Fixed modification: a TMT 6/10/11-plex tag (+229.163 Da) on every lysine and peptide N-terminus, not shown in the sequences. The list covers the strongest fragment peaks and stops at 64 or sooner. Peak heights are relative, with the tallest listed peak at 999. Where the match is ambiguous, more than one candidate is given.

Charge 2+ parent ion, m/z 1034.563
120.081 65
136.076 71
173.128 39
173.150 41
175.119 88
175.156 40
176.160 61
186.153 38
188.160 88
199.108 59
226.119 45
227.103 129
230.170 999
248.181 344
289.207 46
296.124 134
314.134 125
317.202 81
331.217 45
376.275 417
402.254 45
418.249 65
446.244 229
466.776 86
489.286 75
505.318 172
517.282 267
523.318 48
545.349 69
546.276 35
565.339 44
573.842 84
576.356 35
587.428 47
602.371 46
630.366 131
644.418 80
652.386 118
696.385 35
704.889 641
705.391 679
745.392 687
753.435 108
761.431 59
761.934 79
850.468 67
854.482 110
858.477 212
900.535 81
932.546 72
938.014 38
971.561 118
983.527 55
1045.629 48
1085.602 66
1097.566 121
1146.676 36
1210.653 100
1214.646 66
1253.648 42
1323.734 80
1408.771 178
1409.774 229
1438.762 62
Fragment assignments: y1 at 376.275, y2 at 505.318, y3 at 652.386, y4 at 753.435, y5 at 854.482, y6 at 983.527, y7 at 1097.566, y8 at 1210.653, y9 at 1323.734, y10 at 1438.762, b1 at 317.202, b2 at 446.244, b3 at 517.282, b4 at 630.366, b5 at 745.392, b6 at 858.477, b7 at 971.561, b8 at 1085.602, b9 at 1214.646, a1 at 289.207, a2 at 418.249, a3 at 489.286, a4 at 602.371, imm F at 120.081, whole tag at 230.170
Best hit: SEAIDILNETTFEK, probability 99%
Explained intensity: 52%; Observed mass: 2067.111 Da; Residues the ladder does not order: none

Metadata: The sample material stems from Drosophila melanogaster. Recorded for this sample: run type: fraction series; strain: w1118; material: thorax (skeletal muscle), male; mixed conditions: age 1 week and 8 weeks; fraction: 13. Digestion enzyme: trypsin. Setup: Orbitrap Fusion, HCD.